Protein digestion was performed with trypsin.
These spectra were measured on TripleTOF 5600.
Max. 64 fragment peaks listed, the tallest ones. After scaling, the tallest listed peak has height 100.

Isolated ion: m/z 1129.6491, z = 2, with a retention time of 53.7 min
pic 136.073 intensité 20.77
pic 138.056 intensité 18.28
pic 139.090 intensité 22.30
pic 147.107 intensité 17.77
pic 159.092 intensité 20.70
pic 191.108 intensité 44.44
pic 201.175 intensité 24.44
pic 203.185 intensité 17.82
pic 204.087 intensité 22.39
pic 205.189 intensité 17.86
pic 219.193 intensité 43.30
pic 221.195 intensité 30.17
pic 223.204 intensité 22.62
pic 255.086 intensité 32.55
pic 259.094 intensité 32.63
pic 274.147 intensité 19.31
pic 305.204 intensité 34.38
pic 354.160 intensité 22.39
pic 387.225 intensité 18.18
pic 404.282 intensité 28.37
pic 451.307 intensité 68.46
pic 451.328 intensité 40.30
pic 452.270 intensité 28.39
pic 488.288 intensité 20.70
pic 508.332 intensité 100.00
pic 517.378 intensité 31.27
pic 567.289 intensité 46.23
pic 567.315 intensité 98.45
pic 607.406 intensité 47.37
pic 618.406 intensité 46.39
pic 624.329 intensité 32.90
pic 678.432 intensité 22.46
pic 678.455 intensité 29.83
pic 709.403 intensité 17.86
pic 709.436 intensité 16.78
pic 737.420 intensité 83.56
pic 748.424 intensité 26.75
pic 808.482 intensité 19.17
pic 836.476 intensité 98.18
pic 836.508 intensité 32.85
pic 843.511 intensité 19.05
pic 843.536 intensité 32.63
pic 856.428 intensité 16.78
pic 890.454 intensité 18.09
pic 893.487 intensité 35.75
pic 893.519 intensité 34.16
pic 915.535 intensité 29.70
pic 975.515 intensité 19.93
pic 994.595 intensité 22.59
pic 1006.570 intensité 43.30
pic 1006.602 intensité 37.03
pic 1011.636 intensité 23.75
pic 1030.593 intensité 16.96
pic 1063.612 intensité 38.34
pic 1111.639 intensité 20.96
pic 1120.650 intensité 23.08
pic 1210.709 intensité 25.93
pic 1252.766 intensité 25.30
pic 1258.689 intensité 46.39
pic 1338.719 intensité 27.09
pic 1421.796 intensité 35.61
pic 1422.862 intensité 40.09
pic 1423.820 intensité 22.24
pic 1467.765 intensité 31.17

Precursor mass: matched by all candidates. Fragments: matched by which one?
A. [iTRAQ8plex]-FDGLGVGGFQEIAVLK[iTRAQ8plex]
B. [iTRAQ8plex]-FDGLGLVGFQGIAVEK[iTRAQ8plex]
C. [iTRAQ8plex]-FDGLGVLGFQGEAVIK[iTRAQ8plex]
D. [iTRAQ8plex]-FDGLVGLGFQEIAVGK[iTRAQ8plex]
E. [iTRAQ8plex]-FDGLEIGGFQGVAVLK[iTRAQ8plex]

Option D. Ion matches (b and y): 4 for A, 6 for B, 7 for C, 12 for D and 3 for E.

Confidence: 99%
Assigned peaks: 508.332 y2; 567.315 b2; 607.406 y3; 624.329 b3; 678.455 y4; 737.420 b4; 808.482 a5; 836.476 b5; 893.519 b6; 1006.602 b7; 1063.612 b8; 1120.650 prec-H2O²⁺; 1338.719 b10; 1467.765 b11